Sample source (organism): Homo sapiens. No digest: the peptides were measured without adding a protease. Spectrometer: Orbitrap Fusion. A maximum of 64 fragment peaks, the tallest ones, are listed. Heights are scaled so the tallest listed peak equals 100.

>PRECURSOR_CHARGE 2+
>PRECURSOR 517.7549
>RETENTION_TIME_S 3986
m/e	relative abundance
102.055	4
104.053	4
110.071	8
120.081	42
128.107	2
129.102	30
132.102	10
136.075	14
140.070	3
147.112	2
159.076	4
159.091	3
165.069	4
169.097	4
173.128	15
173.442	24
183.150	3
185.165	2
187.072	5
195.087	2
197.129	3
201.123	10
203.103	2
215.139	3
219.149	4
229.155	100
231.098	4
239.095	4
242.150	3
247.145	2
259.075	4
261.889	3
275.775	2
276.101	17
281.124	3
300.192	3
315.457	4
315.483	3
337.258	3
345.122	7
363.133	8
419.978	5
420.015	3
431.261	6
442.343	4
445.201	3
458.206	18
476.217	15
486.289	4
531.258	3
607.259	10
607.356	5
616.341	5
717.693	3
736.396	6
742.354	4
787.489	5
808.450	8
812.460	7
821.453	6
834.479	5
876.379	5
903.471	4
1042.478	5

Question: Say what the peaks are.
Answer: imm M (104.053), y1 (132.102), y2 (229.155), b2-NH3 (259.075), b2 (276.101), y3 (300.192), b3-H2O (345.122), b3 (363.133), b4-H2O (458.206), b4 (476.217), b5 (607.259), b7-CH4SO (742.354)

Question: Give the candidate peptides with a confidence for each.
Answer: M(ox)QSLMQAPL
Probability: 99%
Could also be: none

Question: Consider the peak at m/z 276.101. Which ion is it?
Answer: It is b2 at m/z 276.101: the first 2 residues (MQ), charge 1+.

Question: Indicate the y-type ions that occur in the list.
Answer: y1, y2 and y3.

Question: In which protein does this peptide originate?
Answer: Ganglioside GM2 activator (GM2A, P17900), residues 1 to 9.